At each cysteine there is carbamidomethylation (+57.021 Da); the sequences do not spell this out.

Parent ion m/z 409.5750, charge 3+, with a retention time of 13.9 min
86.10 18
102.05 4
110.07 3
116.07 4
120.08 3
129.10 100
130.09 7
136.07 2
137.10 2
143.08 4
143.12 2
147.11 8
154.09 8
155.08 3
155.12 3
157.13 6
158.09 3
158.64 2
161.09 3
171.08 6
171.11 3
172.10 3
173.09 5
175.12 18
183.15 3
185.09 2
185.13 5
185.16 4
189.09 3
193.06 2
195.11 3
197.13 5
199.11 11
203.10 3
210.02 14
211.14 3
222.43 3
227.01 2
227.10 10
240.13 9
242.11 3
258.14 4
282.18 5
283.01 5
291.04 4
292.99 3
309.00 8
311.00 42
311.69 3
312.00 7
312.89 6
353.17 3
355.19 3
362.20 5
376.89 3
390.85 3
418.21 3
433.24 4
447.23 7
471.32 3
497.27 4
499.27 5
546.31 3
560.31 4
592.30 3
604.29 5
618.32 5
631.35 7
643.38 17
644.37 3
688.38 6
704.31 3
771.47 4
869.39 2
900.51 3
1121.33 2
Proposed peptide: TKPEKPLASQK [high, 95%]
Modifications: none; Chemical formula: C54H95N15O17; Calculated monoisotopic mass: 1225.7030 Da; Precursor error: +0.1 ppm; Protein: Jouberin (Ahi1, Q8K3E5); Stretches of unproven order: T1-P3, P6-L7, S9-Q10
Fragment annotation: 86.10 immonium L/I; 102.05 immonium E; 129.10 y(1)-H2O; 130.09 y(1)-NH3; 147.11 y(1); 173.09 y(3)-NH3++; 258.14 y(2)-NH3; 362.20 y(3); 433.24 y(4); 643.38 y(6); 771.47 y(7); 900.51 y(8)

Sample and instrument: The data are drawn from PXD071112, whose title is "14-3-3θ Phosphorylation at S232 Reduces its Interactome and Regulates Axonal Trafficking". Organism: Mus musculus. Recorded for this sample: material: cerebral cortex; genotype: 14-3-3θ S232A knock-in; sex: male; time: 3 months of age; extract: anti-14-3-3θ immunoprecipitation. The enzyme used for digestion was trypsin. The instrument in this experiment was LTQ Orbitrap Velos; ions were fragmented by HCD.